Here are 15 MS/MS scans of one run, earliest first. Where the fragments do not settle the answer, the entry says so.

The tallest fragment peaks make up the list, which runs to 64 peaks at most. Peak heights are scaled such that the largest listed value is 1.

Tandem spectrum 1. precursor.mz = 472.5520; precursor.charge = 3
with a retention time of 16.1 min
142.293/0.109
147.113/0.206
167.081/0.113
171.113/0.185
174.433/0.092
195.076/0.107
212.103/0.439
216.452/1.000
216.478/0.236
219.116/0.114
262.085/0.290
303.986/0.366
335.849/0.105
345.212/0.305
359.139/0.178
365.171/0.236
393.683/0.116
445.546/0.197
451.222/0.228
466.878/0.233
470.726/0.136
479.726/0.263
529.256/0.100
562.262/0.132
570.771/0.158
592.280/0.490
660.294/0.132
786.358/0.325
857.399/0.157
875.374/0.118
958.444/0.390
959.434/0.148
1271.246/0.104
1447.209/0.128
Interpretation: PNM[Oxidation]VTAGHSC[Carbamidomethyl]PTK, probability 0.99
Chemical formula: C57H94N18O20S2
Assigned peaks: 147.11 y1; 345.21 y3; 592.28 y5; 365.17 y6++; 786.36 y7; 393.68 y7++; 857.40 y8; 958.44 y9; 479.73 y9++; 529.26 y10++; 212.10 b2; 359.14 b3; 470.73 y9-H2O++; 195.08 b2-NH3; 451.22 prec-CH4SO+++; 466.88 prec-NH3+++; 262.09 int NM[Oxidation]

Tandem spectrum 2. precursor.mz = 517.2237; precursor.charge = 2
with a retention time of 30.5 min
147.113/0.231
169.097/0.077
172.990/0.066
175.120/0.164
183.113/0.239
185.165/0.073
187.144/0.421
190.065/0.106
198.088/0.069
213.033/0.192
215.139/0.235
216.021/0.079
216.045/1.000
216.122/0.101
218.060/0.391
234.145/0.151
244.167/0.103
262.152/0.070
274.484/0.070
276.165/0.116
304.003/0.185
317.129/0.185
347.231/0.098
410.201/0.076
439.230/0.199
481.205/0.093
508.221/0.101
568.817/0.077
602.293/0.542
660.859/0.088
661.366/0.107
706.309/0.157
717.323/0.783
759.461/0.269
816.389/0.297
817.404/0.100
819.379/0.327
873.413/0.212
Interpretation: C[Carbamidomethyl]GVDYYTR, probability 0.99
Chemical formula: C44H64N12O15S
Peptide ends: one end was not made by the enzyme
Assigned peaks: 175.12 y1; 276.17 y2; 439.23 y3; 602.29 y4; 717.32 y5; 816.39 y6; 873.41 y7; 218.06 b2; 317.13 b3; 190.07 a2; 508.22 prec-H2O++

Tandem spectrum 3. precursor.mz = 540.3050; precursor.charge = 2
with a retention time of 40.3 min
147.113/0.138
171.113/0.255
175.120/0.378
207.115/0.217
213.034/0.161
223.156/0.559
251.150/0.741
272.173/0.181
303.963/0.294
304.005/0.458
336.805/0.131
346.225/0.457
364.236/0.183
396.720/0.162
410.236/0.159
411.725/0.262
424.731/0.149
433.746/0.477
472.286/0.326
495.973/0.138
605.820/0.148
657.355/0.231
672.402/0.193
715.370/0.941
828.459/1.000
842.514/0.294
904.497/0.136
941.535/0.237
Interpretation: HLLPNSLER as its M+1 isotope, probability 0.98
Chemical formula: C47H79N15O14
Assigned peaks: 175.12 y1; 715.37 y6; 828.46 y7; 941.54 y8; 251.15 b2; 364.24 b3; 904.50 b8; 346.23 b3-H2O; 223.16 a2

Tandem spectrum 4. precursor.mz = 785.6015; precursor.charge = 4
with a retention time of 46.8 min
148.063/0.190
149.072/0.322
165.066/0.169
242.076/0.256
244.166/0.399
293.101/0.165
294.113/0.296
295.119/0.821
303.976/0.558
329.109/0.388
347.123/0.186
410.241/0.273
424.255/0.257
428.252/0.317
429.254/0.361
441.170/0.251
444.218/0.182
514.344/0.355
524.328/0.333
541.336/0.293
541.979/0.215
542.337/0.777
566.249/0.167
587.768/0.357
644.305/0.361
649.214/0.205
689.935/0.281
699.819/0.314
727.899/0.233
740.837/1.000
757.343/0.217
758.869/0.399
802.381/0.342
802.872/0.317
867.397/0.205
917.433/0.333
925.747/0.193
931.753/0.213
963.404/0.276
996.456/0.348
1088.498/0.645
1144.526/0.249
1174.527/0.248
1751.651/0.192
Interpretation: DGSSPIM[Oxidation]MQPSSATESTQLTADSHHTSYR as its M+1 isotope, probability 0.50 / DGSSPIMM[Oxidation]QPSSATESTQLTADSHHTSYR as its M+1 isotope, probability 0.40
The fragments leave the site open.
Assigned peaks (top candidate): 444.22 y7++; 1174.53 y10; 587.77 y10++; 644.31 y11++; 758.87 y13++; 802.38 y14++; 917.43 y16++; 996.46 y18++; 1088.50 y20++; 347.12 b4; 963.40 b9; 699.82 y12-NH3++; 242.08 b3-H2O; 329.11 b4-H2O

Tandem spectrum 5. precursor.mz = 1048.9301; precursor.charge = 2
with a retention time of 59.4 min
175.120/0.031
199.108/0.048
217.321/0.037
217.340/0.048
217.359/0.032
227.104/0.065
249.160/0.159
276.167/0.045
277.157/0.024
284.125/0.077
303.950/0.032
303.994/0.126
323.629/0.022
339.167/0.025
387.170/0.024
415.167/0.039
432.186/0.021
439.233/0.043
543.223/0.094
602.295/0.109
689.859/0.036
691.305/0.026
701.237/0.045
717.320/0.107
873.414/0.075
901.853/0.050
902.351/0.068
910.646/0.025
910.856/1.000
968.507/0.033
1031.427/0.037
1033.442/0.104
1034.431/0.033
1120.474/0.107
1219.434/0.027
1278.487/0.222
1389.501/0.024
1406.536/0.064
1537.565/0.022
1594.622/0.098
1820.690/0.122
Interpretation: YIPE[Dehydrated]GM[Oxidation]QC[Carbamidomethyl]SC[Carbamidomethyl]GVDYYTR, probability 0.45 / YIPEGM[Oxidation]QC[Carbamidomethyl]S[Dehydrated]C[Carbamidomethyl]GVDYYTR, probability 0.15 / another sequence or form, probability 0.40
The fragments leave the site open.
Assigned peaks (top candidate): 175.12 y1; 276.17 y2; 439.23 y3; 602.30 y4; 717.32 y5; 873.41 y7; 1033.44 y8; 1120.47 y9; 1820.69 y15; 910.86 y15++; 277.16 b2; 1594.62 y13-H2O; 901.85 y15-H2O++; 902.35 y15-NH3++; 249.16 a2; 701.24 int PE[Dehydrated]GM[Oxidation]QC[Carbamidomethyl]

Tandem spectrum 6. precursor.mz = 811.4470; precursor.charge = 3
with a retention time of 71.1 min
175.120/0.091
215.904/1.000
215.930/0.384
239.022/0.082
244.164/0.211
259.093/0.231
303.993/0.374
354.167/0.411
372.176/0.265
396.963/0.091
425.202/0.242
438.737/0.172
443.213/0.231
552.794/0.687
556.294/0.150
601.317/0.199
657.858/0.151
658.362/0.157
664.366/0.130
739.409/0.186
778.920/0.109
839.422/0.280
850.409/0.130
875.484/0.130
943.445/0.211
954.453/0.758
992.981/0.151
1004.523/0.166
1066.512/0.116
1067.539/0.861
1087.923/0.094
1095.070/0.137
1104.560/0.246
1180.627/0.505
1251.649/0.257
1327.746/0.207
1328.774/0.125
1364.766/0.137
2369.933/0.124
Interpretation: RVPVGTEHLDPLLETTSTIQPK as its M+1 isotope, probability 0.90
Chemical formula: C107H179N29O35
Assigned peaks: 244.16 y2; 875.48 y8; 1004.52 y9; 1327.75 y12; 664.37 y12++; 739.41 b7; 438.74 b8++; 1104.56 b10; 552.79 b10++; 601.32 b11++; 657.86 b12++; 778.92 b14++; 658.36 b12++ iso1

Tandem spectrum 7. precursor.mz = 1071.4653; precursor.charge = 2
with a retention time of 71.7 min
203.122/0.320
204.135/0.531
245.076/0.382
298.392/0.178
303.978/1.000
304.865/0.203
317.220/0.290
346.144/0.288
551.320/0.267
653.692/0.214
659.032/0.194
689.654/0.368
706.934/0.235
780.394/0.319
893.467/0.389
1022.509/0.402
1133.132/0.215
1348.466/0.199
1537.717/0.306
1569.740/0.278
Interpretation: MVDEEEEQEELNDSFLGK as its M+1 isotope, probability 0.90
Chemical formula: C89H137N21O38S
Assigned peaks: 204.14 y2; 317.22 y3; 551.32 y5; 780.39 y7; 893.47 y8; 1022.51 y9; 1537.72 y13; 346.14 b3; 203.12 a2; 245.08 int DE

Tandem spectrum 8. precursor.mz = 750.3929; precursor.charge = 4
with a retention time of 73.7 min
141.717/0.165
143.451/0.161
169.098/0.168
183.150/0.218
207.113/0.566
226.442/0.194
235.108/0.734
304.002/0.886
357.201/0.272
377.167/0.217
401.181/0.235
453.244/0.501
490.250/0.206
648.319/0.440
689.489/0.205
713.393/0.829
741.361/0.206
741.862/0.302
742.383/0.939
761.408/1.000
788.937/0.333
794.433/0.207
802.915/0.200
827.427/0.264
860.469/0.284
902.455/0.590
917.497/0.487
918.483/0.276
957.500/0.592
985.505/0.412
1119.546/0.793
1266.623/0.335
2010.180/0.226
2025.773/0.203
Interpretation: PAAAAAPVFNNTHIQTAAGPISANPEQIAR, probability 0.60 / another sequence or form, probability 0.40
Assigned peaks: 713.39 y6; 357.20 y6++; 827.43 y7; 985.51 y9; 169.10 b2; 453.24 b6; 802.92 b16++; 902.46 b19++; 860.47 y17-NH3++

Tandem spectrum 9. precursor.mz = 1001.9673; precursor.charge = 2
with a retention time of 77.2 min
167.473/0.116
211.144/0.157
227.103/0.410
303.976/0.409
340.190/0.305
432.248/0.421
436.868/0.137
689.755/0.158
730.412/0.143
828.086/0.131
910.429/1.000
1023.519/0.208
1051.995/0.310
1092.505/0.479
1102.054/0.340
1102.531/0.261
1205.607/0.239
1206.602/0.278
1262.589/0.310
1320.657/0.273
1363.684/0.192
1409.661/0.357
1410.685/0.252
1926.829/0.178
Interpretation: TYDNVFGIGDC[Carbamidomethyl]TNLPTSK as its M+1 isotope, probability 0.60 / another sequence or form, probability 0.40
Assigned peaks: 432.25 y4; 1092.51 y10; 1262.59 y12; 1409.66 y13; 910.43 b8

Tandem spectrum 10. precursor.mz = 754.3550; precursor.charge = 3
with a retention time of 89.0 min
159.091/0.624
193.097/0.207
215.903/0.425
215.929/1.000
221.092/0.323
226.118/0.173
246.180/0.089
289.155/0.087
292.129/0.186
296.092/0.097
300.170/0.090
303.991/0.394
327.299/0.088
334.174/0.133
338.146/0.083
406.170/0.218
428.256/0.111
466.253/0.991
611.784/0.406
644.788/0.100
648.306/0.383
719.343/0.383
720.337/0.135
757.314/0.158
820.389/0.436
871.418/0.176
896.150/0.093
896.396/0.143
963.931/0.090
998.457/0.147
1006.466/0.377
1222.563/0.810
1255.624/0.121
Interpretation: GYIWNYGAIPQTWEDPGHR as its M+1 isotope, probability 0.50 / GYIWN[Deamidated]YGAIPQTWEDPGHR, probability 0.30 / another sequence or form, probability 0.20
Either deamidation, or the instrument picked a heavier isotope.
Assigned peaks (top candidate): 466.25 y4; 896.40 y7; 1222.56 y10; 611.78 y10++; 221.09 b2; 334.17 b3; 193.10 a2; 226.12 int PQ; 292.13 int YGA; 300.17 int IW; 406.17 int NYGA; 757.31 int PQTWED; 159.09 imm. W

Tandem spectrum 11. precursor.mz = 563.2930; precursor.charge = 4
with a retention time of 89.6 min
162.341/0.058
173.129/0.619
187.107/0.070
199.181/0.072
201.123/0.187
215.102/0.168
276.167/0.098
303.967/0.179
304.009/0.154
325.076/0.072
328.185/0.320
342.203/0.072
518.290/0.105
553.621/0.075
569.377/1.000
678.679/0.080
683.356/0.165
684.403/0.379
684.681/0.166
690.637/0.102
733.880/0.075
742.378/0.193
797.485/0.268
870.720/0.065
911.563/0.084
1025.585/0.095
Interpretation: SLFDIAHTPGVAADLSHIETR, probability 0.90
Chemical formula: C99H156N28O32
Peptide ends: one end was not made by the enzyme
Assigned peaks: 276.17 y2; 518.29 y4; 742.38 y6; 683.36 y13++; 733.88 y14++; 201.12 b2; 173.13 a2

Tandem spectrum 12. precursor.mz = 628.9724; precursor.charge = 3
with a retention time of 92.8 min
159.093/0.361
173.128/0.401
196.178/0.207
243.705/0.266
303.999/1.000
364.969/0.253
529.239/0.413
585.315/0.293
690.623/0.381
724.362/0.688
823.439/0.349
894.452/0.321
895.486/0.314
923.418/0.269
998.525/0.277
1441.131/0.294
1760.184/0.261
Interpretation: GLIDM[Oxidation]AMNQAVTDVYAR as its M+1 isotope, probability 0.30 / GLIDMAM[Oxidation]NQAVTDVYAR as its M+1 isotope, probability 0.30 / another sequence or form, probability 0.40
The fragments leave the site open.
Assigned peaks (top candidate): 724.36 y6; 823.44 y7; 894.45 y8

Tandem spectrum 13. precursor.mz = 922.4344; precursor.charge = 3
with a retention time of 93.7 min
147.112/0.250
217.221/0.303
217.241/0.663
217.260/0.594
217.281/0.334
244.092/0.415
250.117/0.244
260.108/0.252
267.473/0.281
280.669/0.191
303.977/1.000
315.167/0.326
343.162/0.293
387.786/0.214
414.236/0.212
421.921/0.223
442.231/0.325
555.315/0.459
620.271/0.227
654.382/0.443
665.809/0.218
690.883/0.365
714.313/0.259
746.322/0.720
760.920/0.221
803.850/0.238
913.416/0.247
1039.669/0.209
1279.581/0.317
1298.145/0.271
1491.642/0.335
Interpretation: AGDVVLVVNYENPDDQDDGWLM[Oxidation]GVK as its M+1 isotope, probability 0.90
Chemical formula: C120H182N30O43S
Assigned peaks: 147.11 y1; 1279.58 y11; 1491.64 y13; 746.32 y13++; 244.09 b3; 343.16 b4; 442.23 b5; 555.32 b6; 654.38 b7; 315.17 a4; 414.24 a5

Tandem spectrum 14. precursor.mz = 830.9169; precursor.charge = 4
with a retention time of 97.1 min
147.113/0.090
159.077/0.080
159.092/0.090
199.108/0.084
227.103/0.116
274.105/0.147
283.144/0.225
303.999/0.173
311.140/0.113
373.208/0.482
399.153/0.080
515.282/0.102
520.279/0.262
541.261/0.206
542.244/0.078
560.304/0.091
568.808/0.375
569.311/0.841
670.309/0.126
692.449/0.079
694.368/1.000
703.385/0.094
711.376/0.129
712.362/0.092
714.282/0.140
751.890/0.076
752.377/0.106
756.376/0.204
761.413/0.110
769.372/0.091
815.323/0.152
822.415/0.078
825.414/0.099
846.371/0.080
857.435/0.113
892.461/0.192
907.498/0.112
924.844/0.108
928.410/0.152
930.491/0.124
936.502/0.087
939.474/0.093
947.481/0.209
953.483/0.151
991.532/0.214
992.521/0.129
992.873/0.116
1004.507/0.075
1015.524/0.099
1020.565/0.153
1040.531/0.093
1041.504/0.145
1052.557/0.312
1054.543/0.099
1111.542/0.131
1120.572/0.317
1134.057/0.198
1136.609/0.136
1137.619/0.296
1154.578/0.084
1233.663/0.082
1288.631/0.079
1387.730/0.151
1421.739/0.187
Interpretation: YSPLHNIQVPEGDGVQYPAVLLLTGDHDDR as its M+2 isotope, probability 0.90
Chemical formula: C147H224N40O48
Assigned peaks: 714.28 y6; 815.32 y7; 928.41 y8; 1041.50 y9; 1154.58 y10; 1421.74 y13; 711.38 y13++; 1134.06 y21++; 756.38 y21+++; 825.41 b7; 953.48 b8; 1052.56 b9

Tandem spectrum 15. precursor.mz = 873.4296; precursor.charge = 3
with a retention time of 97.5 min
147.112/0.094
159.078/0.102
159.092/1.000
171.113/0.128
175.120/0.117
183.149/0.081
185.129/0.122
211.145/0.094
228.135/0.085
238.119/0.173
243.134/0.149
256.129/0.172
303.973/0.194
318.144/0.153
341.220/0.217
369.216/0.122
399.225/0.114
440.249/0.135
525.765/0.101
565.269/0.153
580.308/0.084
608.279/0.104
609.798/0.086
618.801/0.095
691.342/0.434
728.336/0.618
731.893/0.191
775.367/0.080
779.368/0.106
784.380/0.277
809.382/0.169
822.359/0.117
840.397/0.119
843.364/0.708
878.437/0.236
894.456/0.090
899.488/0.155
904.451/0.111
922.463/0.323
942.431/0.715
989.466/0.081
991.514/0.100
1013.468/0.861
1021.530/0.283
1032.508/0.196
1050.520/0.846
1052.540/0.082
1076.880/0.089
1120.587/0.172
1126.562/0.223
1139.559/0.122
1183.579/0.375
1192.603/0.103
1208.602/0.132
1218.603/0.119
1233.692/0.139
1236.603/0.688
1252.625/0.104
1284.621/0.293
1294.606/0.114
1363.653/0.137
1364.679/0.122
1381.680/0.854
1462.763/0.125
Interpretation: ETLVHDNIQWPTGLAVDYFNER as its M+1 isotope, probability 0.98
Chemical formula: C118H173N31O37
Assigned peaks: 175.12 y1; 565.27 y4; 728.34 y5; 843.36 y6; 942.43 y7; 1013.47 y8; 1126.56 y9; 1183.58 y10; 1284.62 y11; 1381.68 y12; 691.34 y12++; 784.38 y13++; 580.31 b5; 809.38 b7; 922.46 b8; 1050.52 b9; 525.77 b9++; 1236.60 b10; 618.80 b10++; 1363.65 y12-H2O; 775.37 y13-H2O++; 904.45 b8-H2O; 1032.51 b9-H2O; 1218.60 b10-H2O; 609.80 b10-H2O++; 1208.60 a10; 159.08 int TG; 171.11 int GL; 185.13 int LA; 228.14 int NI; 238.12 int PTG-H2O; 256.13 int PTG; 341.22 int GLAV; 369.22 int PTGL; 399.23 int LAVD; 440.25 int PTGLA; 159.09 imm. W

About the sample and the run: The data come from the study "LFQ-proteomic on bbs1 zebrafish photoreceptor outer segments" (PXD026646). Organism(s): Danio rerio. Study of the role of Bbs1/BBSome in zebrafish photoreceptor outer segment protein composition. Outer segments were mechanically isolated and sucrose-gradient enriched from adult (5 month) zygotic bbs1 mutants and wild-type sibling controls (4 pooled samples each) and analysed by label-free quantitative proteomics. Sample conditions: material: photoreceptor outer segments (retina); genotype: bbs1 knockout; time: adult, 5 months; extract: sucrose gradient enriched outer segments. Cleavage enzyme: trypsin. Instrument: Q Exactive HF; fragmentation: HCD.